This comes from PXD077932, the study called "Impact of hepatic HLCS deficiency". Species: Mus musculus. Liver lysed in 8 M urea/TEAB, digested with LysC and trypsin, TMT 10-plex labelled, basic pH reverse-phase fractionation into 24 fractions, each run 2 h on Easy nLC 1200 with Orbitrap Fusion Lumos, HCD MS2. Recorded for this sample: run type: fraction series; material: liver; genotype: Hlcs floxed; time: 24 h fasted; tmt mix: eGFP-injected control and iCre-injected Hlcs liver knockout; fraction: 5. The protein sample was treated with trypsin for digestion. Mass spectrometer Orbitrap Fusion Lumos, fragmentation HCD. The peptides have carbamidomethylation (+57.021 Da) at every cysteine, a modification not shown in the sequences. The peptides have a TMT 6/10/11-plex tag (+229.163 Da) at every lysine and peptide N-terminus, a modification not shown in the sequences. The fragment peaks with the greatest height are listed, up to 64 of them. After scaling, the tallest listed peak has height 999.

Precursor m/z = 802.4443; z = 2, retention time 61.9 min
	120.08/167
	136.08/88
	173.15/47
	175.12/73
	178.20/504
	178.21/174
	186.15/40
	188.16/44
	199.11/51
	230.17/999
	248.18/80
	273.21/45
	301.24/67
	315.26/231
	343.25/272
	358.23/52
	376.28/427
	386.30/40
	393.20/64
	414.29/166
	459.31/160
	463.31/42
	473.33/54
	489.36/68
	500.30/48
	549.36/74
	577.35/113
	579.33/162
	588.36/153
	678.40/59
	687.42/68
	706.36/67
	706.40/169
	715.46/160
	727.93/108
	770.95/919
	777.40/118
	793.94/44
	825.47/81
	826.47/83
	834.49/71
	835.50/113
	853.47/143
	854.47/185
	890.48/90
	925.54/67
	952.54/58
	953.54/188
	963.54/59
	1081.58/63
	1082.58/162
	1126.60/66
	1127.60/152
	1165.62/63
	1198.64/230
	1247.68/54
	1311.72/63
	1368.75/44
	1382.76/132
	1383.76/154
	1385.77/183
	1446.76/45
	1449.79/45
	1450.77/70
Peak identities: {"120.08": "imm. F", "136.08": "imm. Y", "230.17": "tag ion", "315.26": "a1", "343.25": "b1", "376.28": "y1", "386.30": "a2", "414.29": "b2", "459.31": "y2-64", "549.36": "a3", "577.35": "b3", "588.36": "y3-64", "678.40": "a4", "687.42": "y4-64", "706.40": "b4", "825.47": "a5", "826.47": "a5 isotope", "834.49": "y5-64", "853.47": "b5", "952.54": "b6", "963.54": "y6-64", "1081.58": "b7", "1126.60": "y7-64"}
Matches:
  IAYEFVEM(+15.99)K (99%)
Monoisotopic mass: 1602.8733 Da; Error: +0.5 ppm; Bond coverage: 8 of 8; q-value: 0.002; Taxon: Mus musculus; Residues whose order the peaks leave open: none